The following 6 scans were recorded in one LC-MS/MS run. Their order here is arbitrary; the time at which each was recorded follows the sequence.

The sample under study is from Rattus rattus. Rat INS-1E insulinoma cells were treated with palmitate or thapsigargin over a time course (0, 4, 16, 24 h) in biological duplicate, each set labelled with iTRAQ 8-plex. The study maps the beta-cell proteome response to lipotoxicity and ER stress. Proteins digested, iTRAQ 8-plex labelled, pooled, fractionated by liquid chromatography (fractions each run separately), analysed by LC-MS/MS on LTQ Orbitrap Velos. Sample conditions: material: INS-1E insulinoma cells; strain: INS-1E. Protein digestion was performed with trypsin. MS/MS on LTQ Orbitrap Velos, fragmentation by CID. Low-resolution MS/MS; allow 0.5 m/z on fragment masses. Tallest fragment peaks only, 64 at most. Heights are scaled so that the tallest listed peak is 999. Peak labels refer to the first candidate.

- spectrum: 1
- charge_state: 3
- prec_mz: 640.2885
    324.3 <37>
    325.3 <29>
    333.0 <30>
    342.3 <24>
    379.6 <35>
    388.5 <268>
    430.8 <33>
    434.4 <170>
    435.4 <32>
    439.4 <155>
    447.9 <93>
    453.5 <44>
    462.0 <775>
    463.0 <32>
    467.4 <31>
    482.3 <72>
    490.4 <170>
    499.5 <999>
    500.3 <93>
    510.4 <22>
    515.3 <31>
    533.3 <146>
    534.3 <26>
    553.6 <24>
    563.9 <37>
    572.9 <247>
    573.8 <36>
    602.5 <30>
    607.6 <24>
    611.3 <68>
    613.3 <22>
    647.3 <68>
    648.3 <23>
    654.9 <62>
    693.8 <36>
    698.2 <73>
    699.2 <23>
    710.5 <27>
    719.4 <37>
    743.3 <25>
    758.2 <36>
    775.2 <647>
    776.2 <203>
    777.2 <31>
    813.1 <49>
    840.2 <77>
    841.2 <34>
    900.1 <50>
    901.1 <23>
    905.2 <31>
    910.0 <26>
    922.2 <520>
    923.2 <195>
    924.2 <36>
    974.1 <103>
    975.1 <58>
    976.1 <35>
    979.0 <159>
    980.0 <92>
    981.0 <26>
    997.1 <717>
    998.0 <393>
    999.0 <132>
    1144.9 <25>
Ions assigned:
434.4,b1
435.4,b1 13C
462.0,b5++
482.3,y3
490.4,y8-H2O++
499.5,y8++
515.3,b2-H2O
533.3,b2
534.3,b2 13C
572.9,y9++
647.3,b3
648.3,b3 13C
693.8,y11++
698.2,y5
699.2,y5 13C
719.4,b10++
743.3,y12++
775.2,b4
776.2,b4 13C
922.2,b5
923.2,b5 13C
997.1,y8
998.0,y8 13C
Candidate: [iTRAQ8plex]-EVNQFPSDSEC[Carbamidomethyl]M[Oxidation]R
Probability correct: 0.99
Other possibilities: n/a
Retention time: 30.5 min

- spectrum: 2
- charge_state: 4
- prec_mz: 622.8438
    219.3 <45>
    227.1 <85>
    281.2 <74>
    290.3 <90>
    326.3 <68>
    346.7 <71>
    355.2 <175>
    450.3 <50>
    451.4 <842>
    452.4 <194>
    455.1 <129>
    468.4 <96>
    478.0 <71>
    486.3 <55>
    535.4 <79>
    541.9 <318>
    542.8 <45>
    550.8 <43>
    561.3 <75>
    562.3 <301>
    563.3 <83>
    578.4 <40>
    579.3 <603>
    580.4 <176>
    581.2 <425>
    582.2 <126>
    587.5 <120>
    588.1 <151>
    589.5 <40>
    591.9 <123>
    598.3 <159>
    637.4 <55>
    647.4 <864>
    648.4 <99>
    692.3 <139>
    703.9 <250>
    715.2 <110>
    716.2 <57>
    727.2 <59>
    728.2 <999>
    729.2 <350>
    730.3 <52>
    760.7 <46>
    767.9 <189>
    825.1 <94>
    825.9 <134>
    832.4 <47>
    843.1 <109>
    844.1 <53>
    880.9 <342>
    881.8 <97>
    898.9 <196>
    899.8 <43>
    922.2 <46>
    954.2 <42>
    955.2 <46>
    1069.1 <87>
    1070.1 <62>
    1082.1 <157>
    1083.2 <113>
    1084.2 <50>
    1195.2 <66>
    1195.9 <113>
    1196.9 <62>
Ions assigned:
290.3,y2++
346.7,y3++
451.4,y1
561.3,y2-H2O
562.3,y2-NH3
563.3,y2-NH3 13C
579.3,y2
580.4,y2 13C
581.2,b2
582.2,b2 13C
598.3,b7++
647.4,y8++
692.3,y3
703.9,y9++ or b9++
728.2,b3
729.2,b3 13C
767.9,y10++
825.9,b11++
832.4,y11++
880.9,y12++
898.9,b12++
Candidate: [iTRAQ8plex]-FEFPEQLPLDEFLQK[iTRAQ8plex]
Probability correct: 0.99
Other possibilities: n/a
Retention time: 64.9 min

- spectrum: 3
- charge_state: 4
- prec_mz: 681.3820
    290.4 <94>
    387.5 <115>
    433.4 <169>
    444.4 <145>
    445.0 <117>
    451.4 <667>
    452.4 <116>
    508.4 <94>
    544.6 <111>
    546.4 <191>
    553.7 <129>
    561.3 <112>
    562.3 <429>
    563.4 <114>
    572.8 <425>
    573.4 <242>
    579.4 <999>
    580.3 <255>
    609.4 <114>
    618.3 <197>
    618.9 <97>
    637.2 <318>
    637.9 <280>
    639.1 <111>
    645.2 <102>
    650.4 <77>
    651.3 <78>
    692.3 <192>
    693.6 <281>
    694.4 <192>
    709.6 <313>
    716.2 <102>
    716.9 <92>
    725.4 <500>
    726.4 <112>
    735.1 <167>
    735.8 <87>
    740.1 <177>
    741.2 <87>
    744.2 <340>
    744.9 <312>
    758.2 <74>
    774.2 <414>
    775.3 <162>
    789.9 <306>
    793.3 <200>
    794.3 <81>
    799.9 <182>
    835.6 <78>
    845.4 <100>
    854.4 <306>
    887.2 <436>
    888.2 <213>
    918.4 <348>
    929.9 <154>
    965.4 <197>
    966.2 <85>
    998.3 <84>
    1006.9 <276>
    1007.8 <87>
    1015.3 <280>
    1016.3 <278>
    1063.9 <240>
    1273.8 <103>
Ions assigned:
451.4,y1
452.4,y1 13C
546.4,b2
553.7,y7++
572.8,b7++
579.4,y2
580.3,y2 13C
618.3,y8++
637.2,b8++
692.3,y3
693.6,b9++
725.4,y10++
744.2,b10++
774.2,b4
775.3,b4 13C
789.9,y11++
793.3,y4
794.3,y4 13C
799.9,b11-H2O++
854.4,y12++
887.2,b5
888.2,b5 13C
918.4,y13++
929.9,b13++
965.4,b14++
998.3,b6-NH3
1006.9,b15-H2O++
1015.3,b6
Candidate: [iTRAQ8plex]-QIDLLQEEITENQATIQK[iTRAQ8plex]
Probability correct: 0.99
Other possibilities: n/a
Retention time: 54.6 min

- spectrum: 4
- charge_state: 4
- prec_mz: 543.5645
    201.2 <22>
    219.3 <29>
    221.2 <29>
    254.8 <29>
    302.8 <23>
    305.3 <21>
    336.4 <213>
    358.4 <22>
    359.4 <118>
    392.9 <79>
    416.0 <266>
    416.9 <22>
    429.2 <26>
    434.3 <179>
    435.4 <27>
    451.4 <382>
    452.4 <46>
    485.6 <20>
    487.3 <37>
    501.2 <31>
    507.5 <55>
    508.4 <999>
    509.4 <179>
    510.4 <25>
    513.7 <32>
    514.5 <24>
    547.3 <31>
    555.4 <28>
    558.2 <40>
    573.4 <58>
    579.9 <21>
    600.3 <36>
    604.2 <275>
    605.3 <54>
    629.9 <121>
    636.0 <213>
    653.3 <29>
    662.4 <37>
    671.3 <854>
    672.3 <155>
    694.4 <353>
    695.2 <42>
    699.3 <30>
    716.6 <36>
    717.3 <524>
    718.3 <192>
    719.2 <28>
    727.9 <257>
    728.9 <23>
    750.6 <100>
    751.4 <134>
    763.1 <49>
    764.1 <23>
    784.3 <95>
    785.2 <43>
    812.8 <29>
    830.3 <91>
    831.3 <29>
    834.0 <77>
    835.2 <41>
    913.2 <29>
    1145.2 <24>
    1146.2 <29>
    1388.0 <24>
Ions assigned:
254.8,y2++
336.4,y3++
359.4,b4++
416.0,b5++
434.3,b1 or y1-NH3
451.4,y1
452.4,y1 13C
508.4,y2
509.4,y2 13C
547.3,b2
573.4,b8++
604.2,b3
605.3,b3 13C
629.9,b9++
636.0,y8++
653.3,y3-H2O
671.3,y3
672.3,y3 13C
694.4,b10++
699.3,b4-H2O
717.3,b4
718.3,b4 13C
727.9,y10++
751.4,b11++
784.3,y4 or y11++
812.8,y12++
830.3,b5
831.3,b5 13C
Candidate: [iTRAQ8plex]-EIGLLADEIEIYGK[iTRAQ8plex]
Probability correct: 0.99
Other possibilities: n/a
Retention time: 61.6 min

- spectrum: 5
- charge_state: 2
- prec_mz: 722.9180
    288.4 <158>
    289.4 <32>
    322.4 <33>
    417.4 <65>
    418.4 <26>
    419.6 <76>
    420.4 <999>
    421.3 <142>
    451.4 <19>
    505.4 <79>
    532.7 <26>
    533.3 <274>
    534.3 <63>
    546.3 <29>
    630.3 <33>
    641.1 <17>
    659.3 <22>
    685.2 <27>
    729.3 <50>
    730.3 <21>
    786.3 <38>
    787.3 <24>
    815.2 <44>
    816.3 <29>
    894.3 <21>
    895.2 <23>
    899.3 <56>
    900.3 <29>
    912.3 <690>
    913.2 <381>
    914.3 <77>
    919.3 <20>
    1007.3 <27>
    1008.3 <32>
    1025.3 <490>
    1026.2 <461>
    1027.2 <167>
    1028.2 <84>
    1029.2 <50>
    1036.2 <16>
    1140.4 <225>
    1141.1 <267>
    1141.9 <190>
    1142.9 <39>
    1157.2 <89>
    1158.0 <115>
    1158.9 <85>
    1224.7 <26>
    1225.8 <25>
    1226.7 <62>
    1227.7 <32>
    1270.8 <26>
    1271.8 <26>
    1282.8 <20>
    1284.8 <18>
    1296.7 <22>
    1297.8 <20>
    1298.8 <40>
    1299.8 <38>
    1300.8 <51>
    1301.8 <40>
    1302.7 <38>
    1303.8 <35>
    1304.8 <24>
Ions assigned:
288.4,y2
420.4,b1
421.3,b1 13C
533.3,b2
534.3,b2 13C
546.3,y4
630.3,b3
659.3,y5
729.3,b4
730.3,b4 13C
786.3,b5
787.3,b5 13C
815.2,y7
816.3,y7 13C
894.3,y8-H2O
895.2,y8-NH3
899.3,b6
900.3,b6 13C
912.3,y8
913.2,y8 13C
1025.3,y9
1157.2,b8
Candidate: [iTRAQ8plex]-DLPVGLEELR
Probability correct: 0.99
Other possibilities: n/a
Retention time: 51.7 min

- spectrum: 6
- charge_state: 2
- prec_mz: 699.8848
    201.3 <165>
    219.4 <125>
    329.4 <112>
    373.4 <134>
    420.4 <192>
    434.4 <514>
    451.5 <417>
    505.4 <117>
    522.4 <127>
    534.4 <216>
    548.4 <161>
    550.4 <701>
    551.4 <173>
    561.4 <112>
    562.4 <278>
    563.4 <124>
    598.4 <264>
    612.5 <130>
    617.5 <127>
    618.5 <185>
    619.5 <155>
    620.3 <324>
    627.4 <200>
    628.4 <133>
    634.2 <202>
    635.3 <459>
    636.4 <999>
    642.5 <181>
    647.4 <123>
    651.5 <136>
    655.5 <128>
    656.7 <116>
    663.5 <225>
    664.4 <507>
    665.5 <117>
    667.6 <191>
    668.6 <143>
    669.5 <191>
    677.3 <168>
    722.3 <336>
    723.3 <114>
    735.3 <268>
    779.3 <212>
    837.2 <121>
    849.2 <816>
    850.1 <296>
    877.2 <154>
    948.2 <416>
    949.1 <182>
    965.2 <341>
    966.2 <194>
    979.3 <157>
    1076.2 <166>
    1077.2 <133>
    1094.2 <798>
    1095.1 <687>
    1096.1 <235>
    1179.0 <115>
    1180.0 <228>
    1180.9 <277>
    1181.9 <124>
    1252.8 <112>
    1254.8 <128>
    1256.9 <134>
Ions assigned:
434.4,b1
451.5,y1
505.4,b2
522.4,y2
620.3,b3
647.4,y4-NH3
664.4,y4
665.5,y4 13C
735.3,b4
779.3,y5
877.2,b6
948.2,b7
949.1,b7 13C
965.2,y7
966.2,y7 13C
Candidate: [iTRAQ8plex]-EADDAAAK[iTRAQ8plex]
Probability correct: 0.95
Other possibilities: n/a
Retention time: 12.5 min